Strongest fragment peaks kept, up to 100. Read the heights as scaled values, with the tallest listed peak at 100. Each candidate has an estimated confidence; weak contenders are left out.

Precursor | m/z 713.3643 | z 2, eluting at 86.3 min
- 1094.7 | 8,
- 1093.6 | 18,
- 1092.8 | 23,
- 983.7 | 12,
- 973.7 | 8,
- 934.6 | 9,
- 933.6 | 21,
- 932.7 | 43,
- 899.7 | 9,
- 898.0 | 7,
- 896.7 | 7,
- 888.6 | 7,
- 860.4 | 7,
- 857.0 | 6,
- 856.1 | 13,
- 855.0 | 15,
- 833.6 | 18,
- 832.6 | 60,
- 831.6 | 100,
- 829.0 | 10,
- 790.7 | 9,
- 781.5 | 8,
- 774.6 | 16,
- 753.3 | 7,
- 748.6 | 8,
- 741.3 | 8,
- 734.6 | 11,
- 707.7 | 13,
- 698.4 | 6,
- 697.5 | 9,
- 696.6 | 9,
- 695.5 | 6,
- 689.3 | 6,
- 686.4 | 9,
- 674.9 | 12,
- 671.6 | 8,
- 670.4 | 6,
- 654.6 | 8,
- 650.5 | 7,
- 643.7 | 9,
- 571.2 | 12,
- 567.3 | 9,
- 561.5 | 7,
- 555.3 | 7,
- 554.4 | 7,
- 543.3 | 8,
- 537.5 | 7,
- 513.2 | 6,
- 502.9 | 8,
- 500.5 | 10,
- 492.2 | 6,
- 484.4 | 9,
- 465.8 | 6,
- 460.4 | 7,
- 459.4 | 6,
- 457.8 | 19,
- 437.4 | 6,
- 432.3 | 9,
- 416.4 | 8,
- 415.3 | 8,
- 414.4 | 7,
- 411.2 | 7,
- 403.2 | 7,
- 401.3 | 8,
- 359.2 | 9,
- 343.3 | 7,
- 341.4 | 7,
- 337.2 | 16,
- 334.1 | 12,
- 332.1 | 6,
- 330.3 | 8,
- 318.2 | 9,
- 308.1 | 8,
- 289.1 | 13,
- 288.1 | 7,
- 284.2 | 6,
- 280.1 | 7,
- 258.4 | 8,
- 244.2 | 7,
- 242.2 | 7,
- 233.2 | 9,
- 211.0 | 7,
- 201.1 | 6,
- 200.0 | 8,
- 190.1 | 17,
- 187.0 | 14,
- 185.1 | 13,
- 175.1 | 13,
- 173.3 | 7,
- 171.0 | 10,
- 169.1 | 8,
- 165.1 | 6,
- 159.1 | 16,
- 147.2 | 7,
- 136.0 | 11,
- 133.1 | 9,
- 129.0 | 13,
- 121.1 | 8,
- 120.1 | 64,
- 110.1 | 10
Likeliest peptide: DAFC[Carbamidomethyl]TPYAVLLR
Probability: 0.99
Lower-ranked matches: none
Modifications: carbamidomethylation on C4 | Elemental formula: C65H100N16O18S | Mass error: +1.3 ppm | Explained intensity: 39% | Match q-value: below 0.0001 | Neutral mass: 1424.714 Da | Stretches of unproven order: D1-A2
Fragment assignments: 831.6 y_7; 120.1 immonium F; 832.6 y_7 M+1; 932.7 y_8; 1092.8 y_9; 933.6 y_8 M+1; 1093.6 y_9 M+1; 159.1 a_2; 187.0 b_2; 175.1 y_1; 571.2 y_5; 334.1 b_3; 734.6 y_6; 136.0 immonium Y; 500.5 y_4; 567.3 a_5; 169.1 b_2-18; 401.3 y_3; 288.1 y_2

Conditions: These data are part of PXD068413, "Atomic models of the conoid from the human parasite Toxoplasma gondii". The sample analysed here came from Toxoplasma gondii. The peptides come from proteins digested with trypsin. The experiment used Orbitrap Eclipse as its mass spectrometer. Fragment masses are of low resolution, good to about 0.5 m/z.